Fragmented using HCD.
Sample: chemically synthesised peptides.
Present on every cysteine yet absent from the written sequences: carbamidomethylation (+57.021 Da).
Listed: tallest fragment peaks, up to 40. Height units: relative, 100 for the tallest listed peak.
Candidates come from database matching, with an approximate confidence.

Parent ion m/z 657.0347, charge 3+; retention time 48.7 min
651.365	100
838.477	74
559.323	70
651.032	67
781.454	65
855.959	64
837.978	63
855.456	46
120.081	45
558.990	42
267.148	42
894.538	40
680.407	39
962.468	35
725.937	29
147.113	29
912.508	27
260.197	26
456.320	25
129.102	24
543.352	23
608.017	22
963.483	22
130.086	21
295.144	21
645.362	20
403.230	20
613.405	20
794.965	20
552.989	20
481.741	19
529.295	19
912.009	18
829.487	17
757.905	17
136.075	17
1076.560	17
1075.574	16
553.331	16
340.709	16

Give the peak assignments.
prec-NH3+++ 651.365 | y15++ M+1 838.477 | y15+++ M+1 559.323 | prec-H2O+++ 651.032 | y7 781.454 | b15++ M+1 855.959 | y15++ 837.978 | b15++ 855.456 | imm F 120.081 | y15+++ 558.990 | a2 267.148 | y8 894.538 | y6 680.407 | b8 962.468 | y13++ 725.937 | y1 147.113 | b16++ M+1 912.508 | y2 260.197 | y4 456.320 | y1-H2O 129.102 | y5 543.352 | y16+++ 608.017 | y1-NH3 130.086 | b2 295.144 | b8++ 481.741 | b16++ 912.009 | b9 1075.574 | y6++ 340.709

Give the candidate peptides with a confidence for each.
{"FFSHTLTQILTHSPVLK": "very high, 99%"}